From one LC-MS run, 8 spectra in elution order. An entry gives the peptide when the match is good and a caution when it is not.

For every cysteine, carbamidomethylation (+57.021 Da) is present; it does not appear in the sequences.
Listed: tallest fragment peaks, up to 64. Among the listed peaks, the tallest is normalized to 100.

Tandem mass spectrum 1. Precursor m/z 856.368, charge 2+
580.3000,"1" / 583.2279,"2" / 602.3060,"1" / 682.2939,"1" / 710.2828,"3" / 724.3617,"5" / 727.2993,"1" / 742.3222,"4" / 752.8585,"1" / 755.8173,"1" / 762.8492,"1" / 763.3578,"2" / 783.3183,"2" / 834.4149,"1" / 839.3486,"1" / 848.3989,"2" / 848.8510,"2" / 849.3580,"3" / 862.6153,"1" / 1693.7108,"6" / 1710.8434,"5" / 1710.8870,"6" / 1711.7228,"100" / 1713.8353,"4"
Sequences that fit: {"HDSQNQYDYVASER": "60%"}
Fragment ions:
1711.72  parent
724.36  y(6)
710.28  b(6)
682.29  a(6)

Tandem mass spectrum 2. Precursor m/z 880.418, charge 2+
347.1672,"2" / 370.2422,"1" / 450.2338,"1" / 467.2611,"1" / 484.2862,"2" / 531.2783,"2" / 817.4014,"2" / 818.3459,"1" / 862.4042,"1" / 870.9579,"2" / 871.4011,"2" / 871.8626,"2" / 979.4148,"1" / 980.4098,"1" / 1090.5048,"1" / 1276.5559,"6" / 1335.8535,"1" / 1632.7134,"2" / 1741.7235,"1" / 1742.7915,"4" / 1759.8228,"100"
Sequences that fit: {"KQLNPAETGEMVDGDR": "90%"}
Fragment ions:
1759.82  parent
1276.56  y(12)
347.17  y(3)
871.40  parent-H2O²⁺
484.29  b(4)
467.26  b(4)-NH3
980.41  y(9) isotope
979.41  y(9)
370.24  b(3)

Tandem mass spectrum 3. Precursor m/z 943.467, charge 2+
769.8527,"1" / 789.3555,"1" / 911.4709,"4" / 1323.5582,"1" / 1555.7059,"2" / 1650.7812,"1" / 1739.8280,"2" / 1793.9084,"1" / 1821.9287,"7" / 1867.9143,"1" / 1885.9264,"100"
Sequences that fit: {"M[+15.9949]RPTATDTNSYSITIAK": "60%"}
Fragment ions:
1885.93  parent
911.47  parent-CH4SO²⁺
1739.83  b(16)
1555.71  b(14)
769.85  b(14)-NH3²⁺
1323.56  b(12)-H2O
789.36  b(7)
1650.78  b(15)-H2O

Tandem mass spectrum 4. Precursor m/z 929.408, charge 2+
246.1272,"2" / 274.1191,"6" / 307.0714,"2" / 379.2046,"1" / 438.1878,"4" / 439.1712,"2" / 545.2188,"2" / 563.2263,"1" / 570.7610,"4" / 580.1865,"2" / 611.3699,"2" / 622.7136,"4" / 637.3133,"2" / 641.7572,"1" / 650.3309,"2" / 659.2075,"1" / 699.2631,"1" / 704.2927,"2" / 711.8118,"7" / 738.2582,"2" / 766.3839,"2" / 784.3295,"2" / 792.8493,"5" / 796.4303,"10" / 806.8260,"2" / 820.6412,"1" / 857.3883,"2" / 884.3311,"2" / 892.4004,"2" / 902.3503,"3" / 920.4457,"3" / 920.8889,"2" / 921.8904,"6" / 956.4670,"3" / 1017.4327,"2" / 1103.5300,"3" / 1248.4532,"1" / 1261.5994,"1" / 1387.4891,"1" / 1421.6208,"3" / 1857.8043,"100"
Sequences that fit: {"CLYCGTFCGEHQVVK": "99%"}
Fragment ions:
1857.80  parent
796.43  y(7)
274.12  b(2)
792.85  y(13)²⁺
956.47  y(8)
1103.53  y(9)
1421.62  y(12)
902.35  b(7)
884.33  b(7)-H2O
806.83  b(13)²⁺
784.33  y(13)-NH3²⁺
920.89  parent-NH3²⁺
246.13  a(2)
1261.60  y(11)
1248.45  b(10)

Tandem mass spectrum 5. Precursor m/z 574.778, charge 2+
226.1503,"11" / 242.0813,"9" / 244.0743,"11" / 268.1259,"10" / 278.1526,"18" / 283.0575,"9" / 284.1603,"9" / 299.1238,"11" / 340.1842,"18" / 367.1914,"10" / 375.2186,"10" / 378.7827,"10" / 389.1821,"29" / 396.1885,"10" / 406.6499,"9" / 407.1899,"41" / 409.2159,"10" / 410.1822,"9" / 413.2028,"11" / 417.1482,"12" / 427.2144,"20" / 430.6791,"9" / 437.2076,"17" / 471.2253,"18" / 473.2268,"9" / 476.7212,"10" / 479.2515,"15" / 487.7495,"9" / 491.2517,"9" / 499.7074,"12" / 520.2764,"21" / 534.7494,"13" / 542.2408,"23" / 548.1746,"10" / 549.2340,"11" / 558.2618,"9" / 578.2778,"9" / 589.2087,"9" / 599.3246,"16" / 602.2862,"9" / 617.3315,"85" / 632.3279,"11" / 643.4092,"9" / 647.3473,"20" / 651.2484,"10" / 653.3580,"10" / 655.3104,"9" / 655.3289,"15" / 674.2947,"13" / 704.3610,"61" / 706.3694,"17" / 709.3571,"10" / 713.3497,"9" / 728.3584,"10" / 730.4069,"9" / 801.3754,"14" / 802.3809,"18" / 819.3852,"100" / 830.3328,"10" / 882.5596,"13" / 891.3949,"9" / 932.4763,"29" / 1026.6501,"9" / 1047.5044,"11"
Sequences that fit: {"TDIDSPLEMK": "99%"}
Fragment ions:
819.39  y(7)
617.33  y(5)
704.36  y(6)
407.19  y(3)
389.18  y(3)-H2O
932.48  y(8)
520.28  y(4)
427.21  internal-SPLE
340.18  internal-PLE
471.23  internal-PLEM
278.15  y(2)
599.32  y(5)-H2O
801.38  y(7)-H2O
413.20  internal-IDSP
1047.50  y(9)

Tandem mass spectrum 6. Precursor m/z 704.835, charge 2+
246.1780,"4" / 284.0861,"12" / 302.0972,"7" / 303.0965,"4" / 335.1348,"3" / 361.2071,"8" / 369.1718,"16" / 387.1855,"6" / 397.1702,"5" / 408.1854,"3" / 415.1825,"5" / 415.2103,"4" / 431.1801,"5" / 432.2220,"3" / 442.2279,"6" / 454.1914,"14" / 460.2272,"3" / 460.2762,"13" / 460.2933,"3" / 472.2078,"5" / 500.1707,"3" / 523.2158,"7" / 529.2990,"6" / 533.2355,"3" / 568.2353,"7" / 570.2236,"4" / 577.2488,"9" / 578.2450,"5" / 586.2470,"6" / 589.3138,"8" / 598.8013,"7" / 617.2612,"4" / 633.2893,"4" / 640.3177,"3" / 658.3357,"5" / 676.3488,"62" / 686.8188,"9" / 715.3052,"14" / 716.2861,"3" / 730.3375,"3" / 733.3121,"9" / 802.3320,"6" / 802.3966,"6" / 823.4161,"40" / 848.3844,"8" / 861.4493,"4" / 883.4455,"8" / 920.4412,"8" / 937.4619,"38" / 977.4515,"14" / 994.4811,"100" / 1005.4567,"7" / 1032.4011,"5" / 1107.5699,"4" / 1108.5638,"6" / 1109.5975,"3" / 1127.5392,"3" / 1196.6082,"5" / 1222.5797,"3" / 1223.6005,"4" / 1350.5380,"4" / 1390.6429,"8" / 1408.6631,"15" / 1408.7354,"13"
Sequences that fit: {"EGDLGNFSEVDVK": "99%"}
Fragment ions:
994.48  y(9)
676.35  y(6)
823.42  y(7)
937.46  y(8)
1408.66  parent
715.31  b(7)-H2O
454.19  b(5)-H2O
977.45  y(9)-NH3
460.28  y(4)
284.09  b(3)-H2O
733.31  b(7)
361.21  y(3)
589.31  y(5)
920.44  y(8)-NH3
302.10  b(3)
568.24  b(6)-H2O
387.19  a(4)
802.33  b(8)-H2O
586.25  b(6)
1108.56  y(10) isotope
472.21  b(5)
658.34  y(6)-H2O
397.17  b(4)-H2O
415.18  b(4)
1107.57  y(10)
246.18  y(2)
1222.58  y(11)
640.32  y(12)²⁺
460.23  y(8)-H2O²⁺
716.29  b(7)-NH3
432.22  internal-LGNF

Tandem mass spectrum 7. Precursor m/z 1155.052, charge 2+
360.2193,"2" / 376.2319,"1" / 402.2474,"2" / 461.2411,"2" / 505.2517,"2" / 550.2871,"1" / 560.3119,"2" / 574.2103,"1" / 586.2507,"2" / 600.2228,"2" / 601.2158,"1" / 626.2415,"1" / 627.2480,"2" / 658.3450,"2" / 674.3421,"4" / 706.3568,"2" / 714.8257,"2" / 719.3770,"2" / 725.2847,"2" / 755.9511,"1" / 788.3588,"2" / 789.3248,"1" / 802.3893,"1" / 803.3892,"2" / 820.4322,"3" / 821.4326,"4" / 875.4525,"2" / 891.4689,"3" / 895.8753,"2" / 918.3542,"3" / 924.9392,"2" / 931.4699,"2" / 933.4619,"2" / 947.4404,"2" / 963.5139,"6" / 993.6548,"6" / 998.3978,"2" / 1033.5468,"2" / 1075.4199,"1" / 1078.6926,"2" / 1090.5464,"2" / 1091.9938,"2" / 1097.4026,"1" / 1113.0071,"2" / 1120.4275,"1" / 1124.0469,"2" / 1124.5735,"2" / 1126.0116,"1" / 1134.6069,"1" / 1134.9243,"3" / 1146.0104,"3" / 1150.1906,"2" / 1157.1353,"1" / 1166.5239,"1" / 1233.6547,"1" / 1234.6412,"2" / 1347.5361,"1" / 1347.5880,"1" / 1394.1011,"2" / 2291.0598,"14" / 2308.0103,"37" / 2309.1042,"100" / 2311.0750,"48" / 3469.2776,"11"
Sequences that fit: {"AFLEVNEEGSEAAAATAVM[+15.9949]AVGR": "90%"}
Fragment ions:
2309.10  parent
674.34  b(6)
820.43  y(8)
891.47  y(9)
803.39  b(7)
461.24  b(4)
1033.55  y(11)
719.38  y(7)
924.94  y(19)²⁺
402.25  y(4)
560.31  b(5)
1347.59  b(13)

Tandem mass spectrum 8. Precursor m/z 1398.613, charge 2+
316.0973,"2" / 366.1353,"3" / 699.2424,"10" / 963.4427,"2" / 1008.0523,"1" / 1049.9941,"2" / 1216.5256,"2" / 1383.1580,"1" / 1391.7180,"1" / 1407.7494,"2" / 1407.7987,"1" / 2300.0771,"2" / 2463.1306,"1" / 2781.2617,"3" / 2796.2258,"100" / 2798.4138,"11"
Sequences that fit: {"AQYITDGDVCIQAFLVCCTEM[+15.9949]ASK": "60%"}
Fragment ions:
2796.23  parent
963.44  b(9)

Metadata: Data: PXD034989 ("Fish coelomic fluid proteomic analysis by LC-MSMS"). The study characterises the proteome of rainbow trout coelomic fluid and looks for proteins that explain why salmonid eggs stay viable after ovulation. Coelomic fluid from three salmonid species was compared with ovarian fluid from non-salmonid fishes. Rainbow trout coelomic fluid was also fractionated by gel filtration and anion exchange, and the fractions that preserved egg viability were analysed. The digesting enzyme was trypsin. Spectra from timsTOF Pro.